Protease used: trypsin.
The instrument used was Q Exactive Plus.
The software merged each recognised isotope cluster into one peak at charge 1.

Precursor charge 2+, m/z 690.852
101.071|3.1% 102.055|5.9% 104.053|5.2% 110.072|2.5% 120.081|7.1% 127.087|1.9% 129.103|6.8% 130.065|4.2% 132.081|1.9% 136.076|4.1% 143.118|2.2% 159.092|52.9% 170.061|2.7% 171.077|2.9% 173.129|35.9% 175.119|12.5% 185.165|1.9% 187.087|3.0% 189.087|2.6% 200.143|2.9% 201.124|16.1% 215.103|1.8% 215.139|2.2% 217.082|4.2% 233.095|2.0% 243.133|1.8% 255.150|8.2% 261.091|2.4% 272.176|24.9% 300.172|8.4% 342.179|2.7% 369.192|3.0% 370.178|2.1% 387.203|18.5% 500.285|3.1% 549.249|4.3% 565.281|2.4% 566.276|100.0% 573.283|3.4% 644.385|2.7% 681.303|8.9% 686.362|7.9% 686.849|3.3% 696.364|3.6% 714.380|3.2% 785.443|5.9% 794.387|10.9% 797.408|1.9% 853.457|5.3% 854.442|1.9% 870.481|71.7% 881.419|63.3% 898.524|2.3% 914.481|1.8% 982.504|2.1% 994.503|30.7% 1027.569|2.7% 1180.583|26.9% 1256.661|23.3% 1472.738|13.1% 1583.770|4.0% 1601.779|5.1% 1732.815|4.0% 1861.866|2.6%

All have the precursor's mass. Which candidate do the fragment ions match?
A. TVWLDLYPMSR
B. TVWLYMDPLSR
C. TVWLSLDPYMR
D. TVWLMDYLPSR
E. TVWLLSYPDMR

Option C, TVWLSLDPYMR. The counts of b and y ions that match are 7 for A, 8 for B, 10 for C, 7 for D and 8 for E.

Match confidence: high
Fragment matches: 175.119 [y1 +R]; 566.276 [y4 +PYM]; 681.303 [y5 +D]; 794.387 [y6 +L]; 881.419 [y7 +S]; 994.503 [y8 +L]; 1180.583 [y9 +W]; 201.124 [b2 +TV]; 387.203 [b3 +W]; 500.285 [b4 +L]; 549.249 [y4-17]; 369.192 [b3-18]; 173.129 [a2]; 272.176 [int. WL-28]; 300.172 [int. WL]; 104.053 [imm. M]; 136.076 [imm. Y]; 159.092 [imm. W]